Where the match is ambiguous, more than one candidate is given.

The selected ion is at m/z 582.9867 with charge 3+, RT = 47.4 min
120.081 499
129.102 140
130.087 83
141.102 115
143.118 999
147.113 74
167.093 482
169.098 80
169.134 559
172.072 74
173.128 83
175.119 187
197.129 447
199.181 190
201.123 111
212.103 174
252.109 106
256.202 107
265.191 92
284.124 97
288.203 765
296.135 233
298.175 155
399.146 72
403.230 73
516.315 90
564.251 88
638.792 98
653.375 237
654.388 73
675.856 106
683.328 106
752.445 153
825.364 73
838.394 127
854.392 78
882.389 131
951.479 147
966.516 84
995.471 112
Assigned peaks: 169.134 a2, 175.119 y1, 197.129 b2, 284.124 PAD internal, 288.203 y2, 298.175 PVT internal, 403.230 y3, 516.315 y4, 653.375 y5, 675.856 y12²⁺, 752.445 y6
Assignment: VPVTPADN[Deamidated]SLVHLDLR - probable, 90%
Matched intensity: 37%
Bonds covered: 8 of 15
From protein: Major capsid protein (A0A8A6RLW5)
Taxon: Megalocytivirus sp.
Residues the ladder does not order: V1-P2, V3-T4, P5-L10

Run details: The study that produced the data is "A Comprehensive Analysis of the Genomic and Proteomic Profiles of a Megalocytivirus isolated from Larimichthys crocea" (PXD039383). Taxon: Megalocytivirus sp. Sample conditions: strain: FD201807; material: purified virions; genome: OQ475017. Enzymatic digestion was performed using trypsin. The measurements used Q Exactive HF as the mass spectrometer and HCD for fragmentation.